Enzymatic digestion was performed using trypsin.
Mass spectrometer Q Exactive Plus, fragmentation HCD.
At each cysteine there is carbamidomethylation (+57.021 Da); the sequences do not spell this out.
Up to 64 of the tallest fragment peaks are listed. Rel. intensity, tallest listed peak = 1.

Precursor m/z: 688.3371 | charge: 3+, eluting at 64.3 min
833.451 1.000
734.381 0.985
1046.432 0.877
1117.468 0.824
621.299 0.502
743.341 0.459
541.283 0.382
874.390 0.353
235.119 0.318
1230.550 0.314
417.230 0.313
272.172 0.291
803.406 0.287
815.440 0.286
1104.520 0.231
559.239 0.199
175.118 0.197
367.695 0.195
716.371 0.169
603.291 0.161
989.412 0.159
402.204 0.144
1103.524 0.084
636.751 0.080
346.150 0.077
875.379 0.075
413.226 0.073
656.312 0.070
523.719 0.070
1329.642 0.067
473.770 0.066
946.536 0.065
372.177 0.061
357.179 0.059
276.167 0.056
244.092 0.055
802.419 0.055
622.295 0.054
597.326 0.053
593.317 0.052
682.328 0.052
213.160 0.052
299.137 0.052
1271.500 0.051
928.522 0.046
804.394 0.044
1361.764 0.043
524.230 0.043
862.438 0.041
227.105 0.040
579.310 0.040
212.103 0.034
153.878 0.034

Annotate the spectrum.
y1	175.12
internal VI	213.16
internal PE	227.11
b2	235.12
internal DQ	244.09
y2	276.17
b3-H2O	346.15
internal LAGD	357.18
b7^2+	367.70
y6^2+	372.18
y3	413.23
b8^2+	417.23
b9^2+	473.77
y9^2+	523.72
y4	541.28
y10^2+	559.24
internal PEASVI	597.33
b6-H2O	603.29
b6	621.30
y5	656.31
p-H2O^3+	682.33
b7-H2O	716.37
b7	734.38
y6	743.34
b8-H2O	815.44
b8	833.45
y7	874.39
b9-H2O	928.52
b9	946.54
y8	989.41
y9	1046.43
y10	1117.47
y11	1230.55

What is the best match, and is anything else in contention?
HPEASVIVLAGDMSDQHTR
Match probability: 99%
Lower-ranked matches: none

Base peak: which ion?
What appears at m/z 833.451 is b8, namely the first 8 residues (HPEASVIV), charge 1+.

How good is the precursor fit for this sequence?
Error in ppm: -0.3 (calculated m/z 688.3373).

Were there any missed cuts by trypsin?
It has none.

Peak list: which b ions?
b2, b6, b7, b8 and b9.